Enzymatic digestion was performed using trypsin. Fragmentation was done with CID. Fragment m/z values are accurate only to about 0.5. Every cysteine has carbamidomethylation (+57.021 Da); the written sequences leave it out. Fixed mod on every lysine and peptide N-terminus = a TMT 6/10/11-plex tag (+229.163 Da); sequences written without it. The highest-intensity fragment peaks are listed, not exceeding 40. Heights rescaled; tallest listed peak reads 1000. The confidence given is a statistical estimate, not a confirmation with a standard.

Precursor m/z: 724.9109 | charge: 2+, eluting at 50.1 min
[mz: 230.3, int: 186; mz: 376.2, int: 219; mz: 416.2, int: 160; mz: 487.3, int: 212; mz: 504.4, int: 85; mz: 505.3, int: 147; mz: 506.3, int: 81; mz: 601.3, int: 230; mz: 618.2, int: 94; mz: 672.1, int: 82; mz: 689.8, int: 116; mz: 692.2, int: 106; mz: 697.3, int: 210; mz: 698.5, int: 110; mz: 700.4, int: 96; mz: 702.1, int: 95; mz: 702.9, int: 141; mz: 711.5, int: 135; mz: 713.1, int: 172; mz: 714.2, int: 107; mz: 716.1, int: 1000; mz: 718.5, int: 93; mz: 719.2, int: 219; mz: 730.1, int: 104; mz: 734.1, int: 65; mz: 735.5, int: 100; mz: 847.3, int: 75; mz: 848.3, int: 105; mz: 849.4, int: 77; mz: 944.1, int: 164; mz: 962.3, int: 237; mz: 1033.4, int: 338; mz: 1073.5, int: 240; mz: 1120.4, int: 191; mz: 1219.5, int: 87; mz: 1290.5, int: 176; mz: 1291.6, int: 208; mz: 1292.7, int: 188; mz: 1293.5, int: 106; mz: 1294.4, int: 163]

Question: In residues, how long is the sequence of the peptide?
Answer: The peptide is 8 residues long.

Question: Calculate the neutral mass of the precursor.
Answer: First m/z − 1.00728, then × 2: 1447.807 Da.

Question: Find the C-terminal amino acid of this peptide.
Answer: Lysine, symbol K.

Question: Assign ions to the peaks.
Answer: precursor-H2O(2+) at 716.1, y7 at 1033.4, b7 at 1073.5, b3 at 601.3, y4 at 719.2, y1 at 376.2, b2 or y2-H2O at 487.3, b1 at 416.2, y2 at 505.3, y5 at 848.3

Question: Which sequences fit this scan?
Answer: WANETLEK, confident

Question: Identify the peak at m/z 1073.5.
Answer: At m/z 1073.5 the ion is b7, which denotes the first 7 residues (WANETLE), charge 1+.

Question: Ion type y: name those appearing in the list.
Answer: y1, y2, y4, y5 and y7.

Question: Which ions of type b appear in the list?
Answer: b1, b3 and b7.

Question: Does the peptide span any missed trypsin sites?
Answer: It has none.